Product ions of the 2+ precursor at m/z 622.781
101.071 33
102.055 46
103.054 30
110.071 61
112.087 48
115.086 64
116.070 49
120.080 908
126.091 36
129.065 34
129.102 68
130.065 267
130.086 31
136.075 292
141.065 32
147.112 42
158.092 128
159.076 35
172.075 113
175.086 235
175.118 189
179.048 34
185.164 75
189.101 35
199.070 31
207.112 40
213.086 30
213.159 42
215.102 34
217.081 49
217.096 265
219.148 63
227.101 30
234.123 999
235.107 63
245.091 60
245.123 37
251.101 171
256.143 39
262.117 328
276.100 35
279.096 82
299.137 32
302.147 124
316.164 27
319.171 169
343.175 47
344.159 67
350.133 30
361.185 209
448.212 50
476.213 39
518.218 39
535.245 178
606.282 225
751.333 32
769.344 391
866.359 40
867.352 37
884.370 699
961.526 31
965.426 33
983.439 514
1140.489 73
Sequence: NFVDYASEGSR [confident]
PTMs: none
Elemental formula: C53H77N15O20
Monoisotopic mass: 1243.5469 Da
Cleavages seen: 8 of 10
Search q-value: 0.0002
From protein: Signal peptidase complex subunit 3 (bma-spcs-3, A0A0K0J036)
Organism: Brugia malayi
Precursor neutral mass: 1243.547 Da
Residues whose order the peaks leave open: N1-F2, G9-S10
Peak identities: 102.055 Imm-E, 112.087 Imm-R-NH3, 120.080 Imm-F, 136.075 Imm-Y, 141.065 internal AS-H2O, 158.092 y(1)-NH3, 159.076 internal AS, 175.118 y(1), 199.070 internal SE-H2O, 207.112 internal YA-CO, 215.102 internal VD, 217.081 internal SE, 234.123 a(2), 235.107 internal YA, 245.091 b(2)-NH3, 245.123 y(2)-NH3, 251.101 internal DY-CO, 262.117 b(2), 279.096 internal DY, 302.147 y(3)-NH3, 319.171 y(3), 343.175 b(3)-H2O, 344.159 b(3)-NH3, 350.133 internal DYA, 361.185 b(3), 448.212 y(4), 476.213 b(4), 518.218 y(5)-NH3, 535.245 y(5), 606.282 y(6), 751.333 y(7)-H2O, 769.344 y(7), 866.359 y(8)-H2O, 867.352 y(8)-NH3, 884.370 y(8), 965.426 y(9)-H2O, 983.439 y(9)

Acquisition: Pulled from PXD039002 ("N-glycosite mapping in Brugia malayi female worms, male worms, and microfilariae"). The sample originates from Brugia malayi. The sample: material: microfilariae; time: microfilariae; treatment: PNGase F deglycosylation in 18O water; extract: total tryptic peptides (no enrichment). The sample was digested using trypsin. Acquired on Q Exactive with HCD.